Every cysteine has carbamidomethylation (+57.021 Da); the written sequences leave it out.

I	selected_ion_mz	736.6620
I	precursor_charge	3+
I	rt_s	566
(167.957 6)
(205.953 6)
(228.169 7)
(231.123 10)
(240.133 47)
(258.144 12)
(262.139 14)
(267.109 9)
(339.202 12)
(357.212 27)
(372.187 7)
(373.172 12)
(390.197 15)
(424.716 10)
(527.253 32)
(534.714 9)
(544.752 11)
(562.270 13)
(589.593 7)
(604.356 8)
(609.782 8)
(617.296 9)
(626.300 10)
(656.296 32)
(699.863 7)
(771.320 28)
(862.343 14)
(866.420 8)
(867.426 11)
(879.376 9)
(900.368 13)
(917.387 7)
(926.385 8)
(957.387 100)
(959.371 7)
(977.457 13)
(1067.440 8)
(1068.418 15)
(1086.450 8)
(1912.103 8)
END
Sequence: EKVKHEDQ[Deamidated]QQGEDEHQDK, probability 0.75; or EKVKHEDQQ[Deamidated]QGEDEHQDK, probability 0.20
From protein: Beta-casein (CSN2, P05814)
Neutral mass: 2206.964 Da
Annotated peaks (best match):
internal KV 228.169
b(2)-H2O+ 240.133
b(2)+ 258.144
y(2)+ 262.139
internal HE 267.109
b(3)-H2O+ 339.202
b(3)+ 357.212
y(3)-H2O+ 372.187
y(3)-NH3+ 373.172
y(3)+ 390.197
b(7)-H2O++ 424.716
y(4)+ 527.253
y(9)-NH3++ 534.714
b(9)++ 562.270
b(5)-H2O+ 604.356
b(10)-H2O++ 617.296
b(10)++ 626.300
y(5)+ 656.296
y(6)+ 771.320
y(14)++ 862.343
y(7)+ 900.368
y(15)-H2O++ 917.387
y(15)++ 926.385
y(8)+ 957.387
b(8)-H2O+ 977.457
y(9)-H2O+ 1067.440
y(9)-NH3+ 1068.418

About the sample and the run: This sample is of Homo sapiens origin. Fragmentation by HCD.